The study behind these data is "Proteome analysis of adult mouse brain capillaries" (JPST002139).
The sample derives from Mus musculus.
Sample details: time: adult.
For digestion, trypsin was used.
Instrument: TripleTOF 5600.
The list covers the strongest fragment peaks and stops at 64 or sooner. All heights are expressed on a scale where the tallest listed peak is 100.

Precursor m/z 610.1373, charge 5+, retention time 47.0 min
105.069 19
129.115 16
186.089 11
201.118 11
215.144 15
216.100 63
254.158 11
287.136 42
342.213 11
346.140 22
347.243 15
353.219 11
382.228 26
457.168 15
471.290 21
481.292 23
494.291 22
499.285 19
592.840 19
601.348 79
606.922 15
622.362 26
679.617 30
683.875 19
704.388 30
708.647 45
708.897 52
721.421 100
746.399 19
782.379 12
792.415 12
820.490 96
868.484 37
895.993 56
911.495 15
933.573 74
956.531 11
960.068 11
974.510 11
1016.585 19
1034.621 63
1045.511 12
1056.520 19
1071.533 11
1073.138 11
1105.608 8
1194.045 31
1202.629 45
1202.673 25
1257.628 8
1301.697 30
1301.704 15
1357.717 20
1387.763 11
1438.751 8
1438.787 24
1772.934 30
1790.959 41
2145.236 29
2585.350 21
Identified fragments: 974.510 is y8 | 1202.629 is y10 +ID | 1301.704 is y11 +V | 1438.751 is y12 +H | 1790.959 is y16 | 895.993 is y16++ | 1016.585 is y18++ +LK | 2145.236 is y19 +I | 1073.138 is y19++ | 868.484 is y23+++ | 911.495 is y24+++ +E | 216.100 is b2 +SQ | 956.531 is y8-H2O | 1071.533 is y9-H2O | 1772.934 is y16-H2O | 1357.717 is y24-H2O++ | 746.399 is b14-H2O++ | 353.219 is int. PGVV | 129.115 is immonium R
Proposed peptide: SQVETEDLILKPGVVHVIDIDRGEEKK 90%
Mods: none
Chemical formula: C133H224N36O45
Mass error: +5.1 ppm
Share of listed intensity explained: 29%
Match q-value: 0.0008
Residues whose order the peaks leave open: S1-Q2, T5-L8, L10-K11, P12-V15, I18-D19, I20-K27